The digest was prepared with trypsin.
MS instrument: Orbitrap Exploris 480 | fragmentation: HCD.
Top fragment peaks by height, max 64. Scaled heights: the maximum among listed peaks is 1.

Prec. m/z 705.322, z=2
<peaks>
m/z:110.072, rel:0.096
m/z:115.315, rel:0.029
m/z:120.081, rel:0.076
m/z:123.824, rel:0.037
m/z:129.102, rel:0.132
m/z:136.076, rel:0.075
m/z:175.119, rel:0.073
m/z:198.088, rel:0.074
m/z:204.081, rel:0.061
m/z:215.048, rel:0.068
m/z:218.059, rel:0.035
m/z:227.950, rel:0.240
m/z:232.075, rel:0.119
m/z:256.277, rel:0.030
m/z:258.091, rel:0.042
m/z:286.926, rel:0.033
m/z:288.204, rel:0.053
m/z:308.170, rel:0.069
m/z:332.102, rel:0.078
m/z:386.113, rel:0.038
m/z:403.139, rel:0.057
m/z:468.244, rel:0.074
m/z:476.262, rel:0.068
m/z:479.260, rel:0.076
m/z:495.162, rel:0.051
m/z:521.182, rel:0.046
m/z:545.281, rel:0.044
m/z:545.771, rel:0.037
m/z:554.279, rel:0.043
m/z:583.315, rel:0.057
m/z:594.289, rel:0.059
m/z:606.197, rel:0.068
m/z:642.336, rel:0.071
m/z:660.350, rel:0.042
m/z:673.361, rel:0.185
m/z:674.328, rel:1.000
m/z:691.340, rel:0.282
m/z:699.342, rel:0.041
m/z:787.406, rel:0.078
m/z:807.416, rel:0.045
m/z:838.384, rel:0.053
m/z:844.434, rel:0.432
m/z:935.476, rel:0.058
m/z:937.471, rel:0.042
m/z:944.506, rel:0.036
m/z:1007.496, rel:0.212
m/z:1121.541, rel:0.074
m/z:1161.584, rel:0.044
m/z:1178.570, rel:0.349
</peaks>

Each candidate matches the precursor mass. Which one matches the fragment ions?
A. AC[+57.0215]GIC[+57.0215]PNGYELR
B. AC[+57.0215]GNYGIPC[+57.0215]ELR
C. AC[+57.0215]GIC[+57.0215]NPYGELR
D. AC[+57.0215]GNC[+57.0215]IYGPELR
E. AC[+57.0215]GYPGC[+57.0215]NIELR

Option B. In terms of matched b and y ions, the counts are 5 for A, 10 for B, 5 for C, 7 for D and 5 for E.

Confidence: confident
Assignments:
136.076 → Imm-Y
175.119 → y1
204.081 → a2
218.059 → int. C[+57.0215]G
232.075 → b2
258.091 → int. PC[+57.0215]
288.204 → y2
332.102 → int. C[+57.0215]GN
386.113 → b4-NH3
403.139 → b4
495.162 → int. C[+57.0215]GNY
606.197 → b6-NH3
674.328 → y5
787.406 → y6
844.434 → y7
1007.496 → y8
1121.541 → y9
1178.570 → y10
Apparently also in the isolation window: IGHPAPSFQATAVM[+15.9949]PDGQFK [z=3] - b3 308.170, b5 476.262, y4 479.260, y5 594.289, b7 660.350, y6 691.340, b8 807.416, b9 935.476